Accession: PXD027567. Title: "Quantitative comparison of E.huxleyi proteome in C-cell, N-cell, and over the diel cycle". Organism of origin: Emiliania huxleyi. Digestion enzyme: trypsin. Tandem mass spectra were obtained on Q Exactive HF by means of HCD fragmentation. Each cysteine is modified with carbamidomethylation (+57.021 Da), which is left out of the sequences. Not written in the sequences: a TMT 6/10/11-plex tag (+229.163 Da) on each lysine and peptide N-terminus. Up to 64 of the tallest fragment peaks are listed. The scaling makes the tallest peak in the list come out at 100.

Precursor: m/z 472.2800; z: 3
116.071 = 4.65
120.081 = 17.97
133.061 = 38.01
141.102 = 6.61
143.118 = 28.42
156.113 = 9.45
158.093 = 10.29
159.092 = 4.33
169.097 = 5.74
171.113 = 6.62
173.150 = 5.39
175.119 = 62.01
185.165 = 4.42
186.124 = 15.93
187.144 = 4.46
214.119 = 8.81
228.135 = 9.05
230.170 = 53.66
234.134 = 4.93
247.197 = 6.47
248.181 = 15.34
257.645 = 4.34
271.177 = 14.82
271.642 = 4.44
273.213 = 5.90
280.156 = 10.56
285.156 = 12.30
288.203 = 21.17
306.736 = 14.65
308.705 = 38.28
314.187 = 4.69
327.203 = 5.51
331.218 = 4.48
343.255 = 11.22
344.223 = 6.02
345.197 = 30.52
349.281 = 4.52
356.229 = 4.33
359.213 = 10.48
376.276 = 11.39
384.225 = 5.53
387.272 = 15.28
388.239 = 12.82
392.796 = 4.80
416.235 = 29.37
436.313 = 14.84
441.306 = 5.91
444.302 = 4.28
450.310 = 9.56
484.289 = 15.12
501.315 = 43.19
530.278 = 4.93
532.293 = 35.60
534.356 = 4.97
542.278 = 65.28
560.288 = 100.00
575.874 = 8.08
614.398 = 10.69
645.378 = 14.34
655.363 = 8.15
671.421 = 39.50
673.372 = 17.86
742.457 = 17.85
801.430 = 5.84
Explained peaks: 175.119 = y1, 288.203 = y2, 387.272 = y3, 501.315 = y4, 614.398 = y5, 671.421 = y6, 742.457 = y7, 345.197 = b1, 416.235 = b2, 560.288 = b4, 673.372 = b5, 801.430 = b7, 158.093 = y1-NH3, 271.177 = y2-NH3, 484.289 = y4-NH3, 542.278 = b4-H2O, 655.363 = b5-H2O, 388.239 = a2, 532.293 = a4, 645.378 = a5, 143.118 = int. GL-CO, 171.113 = int. GL, 186.124 = int. NV-CO, 214.119 = int. NV, 228.135 = int. LN, 285.156 = int. GLN, 327.203 = int. LNV, 384.225 = int. GLNV, 230.170 = intact tag
Peptide candidates:
- DAGSIAGLNVLR [almost certain]
Mods: only the fixed ones
Calculated monoisotopic mass: 1413.8143 Da
Precursor mass error: +2.8 ppm
Explained intensity: 69%